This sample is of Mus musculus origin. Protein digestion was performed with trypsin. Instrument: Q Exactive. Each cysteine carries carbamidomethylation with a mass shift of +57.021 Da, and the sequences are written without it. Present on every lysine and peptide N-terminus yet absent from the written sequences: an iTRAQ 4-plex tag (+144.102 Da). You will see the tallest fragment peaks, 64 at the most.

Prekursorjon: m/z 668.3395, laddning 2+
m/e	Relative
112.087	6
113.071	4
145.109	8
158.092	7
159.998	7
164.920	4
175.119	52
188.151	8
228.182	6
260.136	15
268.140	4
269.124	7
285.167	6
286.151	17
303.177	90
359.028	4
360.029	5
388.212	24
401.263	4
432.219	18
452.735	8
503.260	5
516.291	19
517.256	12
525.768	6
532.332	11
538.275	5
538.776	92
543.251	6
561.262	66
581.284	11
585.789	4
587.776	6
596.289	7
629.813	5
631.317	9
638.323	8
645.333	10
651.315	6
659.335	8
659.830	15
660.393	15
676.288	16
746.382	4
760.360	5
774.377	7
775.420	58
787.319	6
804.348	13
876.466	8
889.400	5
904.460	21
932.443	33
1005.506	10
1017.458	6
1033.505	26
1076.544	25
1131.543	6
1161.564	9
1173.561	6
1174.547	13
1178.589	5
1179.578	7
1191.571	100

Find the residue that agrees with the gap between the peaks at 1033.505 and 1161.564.
The step is 128.059; glutamine (Q) has residue mass 128.059 and matches it.

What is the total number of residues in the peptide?
Length: 8 residues.

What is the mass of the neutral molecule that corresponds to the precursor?
Mass (neutral) 1334.664 Da, computed as (m/z − 1.00728) × 2.

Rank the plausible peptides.
DKQDEEQR
P(correct): 99%

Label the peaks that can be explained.
| m/z | ion |
|---|---|
| 112.09 | imm(R-NH3) |
| 145.11 | whole tag |
| 158.09 | y1-NH3+ |
| 175.12 | y1+ |
| 260.14 | b1+ |
| 285.17 | y2-H2O+ |
| 286.15 | y2-NH3+ |
| 303.18 | y2+ |
| 388.21 | b4++ |
| 401.26 | int(KQ) |
| 432.22 | y3+ |
| 452.74 | b5++ |
| 516.29 | int(KQD) |
| 517.26 | b6++ |
| 532.33 | b2+ |
| 538.78 | y7++ |
| 543.25 | y4-H2O+ |
| 561.26 | y4+ |
| 581.28 | b7++ |
| 645.33 | int(KQDE) |
| 659.34 | precursor-H2O++ |
| 659.83 | precursor-NH3++ |
| 660.39 | b3+ |
| 676.29 | y5+ |
| 775.42 | b4+ |
| 787.32 | y6-NH3+ |
| 804.35 | y6+ |
| 876.47 | a5+ |
| 904.46 | b5+ |
| 1005.51 | a6+ |
| 1033.51 | b6+ |
| 1076.54 | y7+ |
| 1161.56 | b7+ |

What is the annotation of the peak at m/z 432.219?
m/z 432.219 is y3+: the last 3 residues (EQR), charge 1+.

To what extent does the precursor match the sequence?
By calculation the m/z is 668.3408, which means an error of -1.9 ppm.